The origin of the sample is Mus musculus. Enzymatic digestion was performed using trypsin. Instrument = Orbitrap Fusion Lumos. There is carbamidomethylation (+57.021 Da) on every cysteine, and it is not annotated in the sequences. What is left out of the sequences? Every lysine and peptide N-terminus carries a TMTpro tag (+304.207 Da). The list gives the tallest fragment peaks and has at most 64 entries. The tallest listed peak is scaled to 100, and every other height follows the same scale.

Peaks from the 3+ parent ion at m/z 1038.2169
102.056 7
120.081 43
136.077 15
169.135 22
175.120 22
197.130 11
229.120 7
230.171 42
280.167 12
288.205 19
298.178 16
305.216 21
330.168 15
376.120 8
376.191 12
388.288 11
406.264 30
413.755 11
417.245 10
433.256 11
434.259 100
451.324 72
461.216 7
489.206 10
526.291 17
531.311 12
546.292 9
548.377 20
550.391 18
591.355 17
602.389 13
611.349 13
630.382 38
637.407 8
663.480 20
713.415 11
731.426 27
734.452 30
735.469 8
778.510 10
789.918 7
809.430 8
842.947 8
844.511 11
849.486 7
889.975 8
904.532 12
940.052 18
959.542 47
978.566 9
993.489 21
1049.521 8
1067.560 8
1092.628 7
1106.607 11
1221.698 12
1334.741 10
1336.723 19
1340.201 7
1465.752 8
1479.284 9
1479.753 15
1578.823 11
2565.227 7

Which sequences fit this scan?
EPVTLDFLDAELEDENKEEIR, 99%

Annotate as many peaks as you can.
102.056 → Imm-E
120.081 → Imm-F
169.135 → int. PV-CO
175.120 → y1+
197.130 → int. PV
229.120 → int. LD
280.167 → int. PVT-H2O
288.205 → y2+
298.178 → int. PVT
305.216 → intact tag
330.168 → int. TLD
376.191 → int. LDF
406.264 → a1+
417.245 → y3+
434.259 → b1+
526.291 → int. PVTLD
531.311 → b2+
546.292 → y4+
602.389 → a3+
611.349 → y7++
630.382 → b3+
713.415 → b4-H2O+
731.426 → b4+
789.918 → y10++
844.511 → b5+
889.975 → y12++
959.542 → b6+
1092.628 → y6+
1106.607 → b7+
1221.698 → y7+
1334.741 → b9+
1336.723 → y8+
1340.201 → y20++
1465.752 → y9+
1578.823 → y10+

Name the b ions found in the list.
b1, b2, b3, b4, b5, b6, b7 and b9.

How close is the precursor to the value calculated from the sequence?
The deviation from the calculated m/z of 1038.2109 is +5.8 ppm.